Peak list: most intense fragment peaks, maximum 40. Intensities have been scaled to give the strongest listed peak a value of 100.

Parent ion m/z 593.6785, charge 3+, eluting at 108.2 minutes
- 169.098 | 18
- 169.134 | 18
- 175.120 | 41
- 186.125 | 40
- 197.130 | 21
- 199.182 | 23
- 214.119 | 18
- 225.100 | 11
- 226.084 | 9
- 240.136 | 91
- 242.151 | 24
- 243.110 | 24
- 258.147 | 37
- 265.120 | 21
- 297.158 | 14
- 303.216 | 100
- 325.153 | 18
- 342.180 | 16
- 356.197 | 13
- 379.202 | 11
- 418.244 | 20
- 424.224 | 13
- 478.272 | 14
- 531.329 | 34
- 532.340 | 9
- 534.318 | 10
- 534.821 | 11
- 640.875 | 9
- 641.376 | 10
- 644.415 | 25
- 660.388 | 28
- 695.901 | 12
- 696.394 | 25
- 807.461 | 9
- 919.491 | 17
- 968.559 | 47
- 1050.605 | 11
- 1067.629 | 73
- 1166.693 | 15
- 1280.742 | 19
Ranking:
* GSIIQNVVNN[Ammonia-loss]LIIDKR | 35%
* GSIIQNVVN[Ammonia-loss]NLIIDKR | 35%
Assigned peaks for the first candidate: 175.120 -> y1, 186.125 -> internal-NV-CO, 214.119 -> internal-NV, 240.136 -> b3-H2O, 242.151 -> internal-IQ, 243.110 -> internal-QN, 258.147 -> b3, 303.216 -> y2, 325.153 -> internal-NN[Ammonia-loss]L, 342.180 -> internal-QNV, 356.197 -> internal-IQN, 418.244 -> y3, 424.224 -> internal-VNN[Ammonia-loss]L, 531.329 -> y4, 534.318 -> y9^2+, 534.821 -> y9^2+ isotope, 640.875 -> y11^2+, 641.376 -> y11^2+ isotope, 644.415 -> y5, 695.901 -> y12-H2O^2+, 696.394 -> y12-NH3^2+, 968.559 -> y8, 1050.605 -> y9-NH3, 1067.629 -> y9, 1166.693 -> y10, 1280.742 -> y11

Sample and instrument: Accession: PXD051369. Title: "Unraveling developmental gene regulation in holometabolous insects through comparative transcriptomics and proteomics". Species: Bombyx mori. Proteolytic enzyme: trypsin. Spectra were acquired by HCD fragmentation; the instrument was Orbitrap Exploris 480.